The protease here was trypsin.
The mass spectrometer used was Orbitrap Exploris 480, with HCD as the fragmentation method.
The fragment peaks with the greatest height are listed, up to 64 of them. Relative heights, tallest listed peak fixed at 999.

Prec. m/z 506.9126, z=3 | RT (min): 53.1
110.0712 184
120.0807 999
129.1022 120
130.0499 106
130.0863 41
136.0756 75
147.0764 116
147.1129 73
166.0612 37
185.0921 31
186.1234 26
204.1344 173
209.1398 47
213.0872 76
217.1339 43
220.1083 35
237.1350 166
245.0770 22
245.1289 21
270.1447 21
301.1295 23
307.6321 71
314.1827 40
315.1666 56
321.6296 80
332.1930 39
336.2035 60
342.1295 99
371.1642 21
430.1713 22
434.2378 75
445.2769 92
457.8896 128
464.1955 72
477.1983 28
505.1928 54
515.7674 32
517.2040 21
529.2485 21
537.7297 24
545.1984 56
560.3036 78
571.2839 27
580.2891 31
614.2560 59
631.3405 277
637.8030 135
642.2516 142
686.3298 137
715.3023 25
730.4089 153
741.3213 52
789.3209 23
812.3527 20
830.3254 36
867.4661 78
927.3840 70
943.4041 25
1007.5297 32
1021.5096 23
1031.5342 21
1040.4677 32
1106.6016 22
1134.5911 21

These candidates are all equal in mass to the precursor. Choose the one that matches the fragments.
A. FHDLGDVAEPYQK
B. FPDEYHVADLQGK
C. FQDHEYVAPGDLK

Answer: B

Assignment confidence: secure
Peak labels: 110.0712 is immonium H, 120.0807 is immonium F, 129.1022 is y1-H2O, 130.0863 is y1-NH3, 136.0756 is immonium Y, 147.1129 is y1, 185.0921 is int PD-CO, 186.1234 is y2-H2O, 204.1344 is y2, 209.1398 is int HV-CO, 213.0872 is int PD, 217.1339 is a2, 237.1350 is int HV, 245.0770 is int DE, 245.1289 is b2, 301.1295 is int YH, 314.1827 is y3-H2O, 315.1666 is y3-NH3, 332.1930 is y3, 342.1295 is int PDE, 430.1713 is int EYH, 434.2378 is y8^2+, 445.2769 is y4, 457.8896 is y12^3+, 505.1928 is int PDEY, 515.7674 is y9^2+, 537.7297 is b9^2+, 545.1984 is int DEYH, 560.3036 is y5, 571.2839 is y10-H2O^2+, 580.2891 is y10^2+, 631.3405 is y6, 637.8030 is y11^2+, 642.2516 is int PDEYH, 686.3298 is y12^2+, 730.4089 is y7, 741.3213 is int PDEYHV, 789.3209 is b6, 867.4661 is y8